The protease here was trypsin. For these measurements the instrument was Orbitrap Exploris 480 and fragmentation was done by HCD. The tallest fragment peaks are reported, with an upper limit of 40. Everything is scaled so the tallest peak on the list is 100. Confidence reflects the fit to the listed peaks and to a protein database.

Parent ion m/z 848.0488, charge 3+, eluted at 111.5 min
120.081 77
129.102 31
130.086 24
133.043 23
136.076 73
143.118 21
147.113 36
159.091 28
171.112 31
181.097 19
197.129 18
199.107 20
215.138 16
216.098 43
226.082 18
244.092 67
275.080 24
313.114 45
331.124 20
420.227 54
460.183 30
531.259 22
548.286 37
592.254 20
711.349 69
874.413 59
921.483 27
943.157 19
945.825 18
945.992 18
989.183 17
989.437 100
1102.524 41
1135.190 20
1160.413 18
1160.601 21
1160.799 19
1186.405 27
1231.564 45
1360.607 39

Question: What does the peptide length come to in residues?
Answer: Length: 20 residues.

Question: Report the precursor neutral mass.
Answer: 2541.125 Da, obtained as 3 × (m/z − 1.00728).

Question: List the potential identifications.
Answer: {"NESFLGFC(+57.02)NLEEIDYYQC(+57.02)LK": "confident"}

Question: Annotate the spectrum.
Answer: y_1 (147.113); y_3 (420.227); y_4 (548.286); y_5 (711.349); y_6 (874.413); y_7 (989.437); y_8 (1102.524); y_9 (1231.564); y_10 (1360.607); b_2 (244.092); b_3 (331.124); y_1-H2O (129.102); y_1-NH3 (130.086); y_4-NH3 (531.259); b_2-H2O (226.082); b_3-H2O (313.114); b_4-H2O (460.183); a_2 (216.098); internal LG-CO (143.118); internal LG (171.112); internal C(+57.02)N (275.080); imm(F) (120.081); imm(C(cam)) (133.043); imm(Y) (136.076)

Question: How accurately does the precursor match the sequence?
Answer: m/z calculated: 848.0470. Resulting error: +2.1 ppm.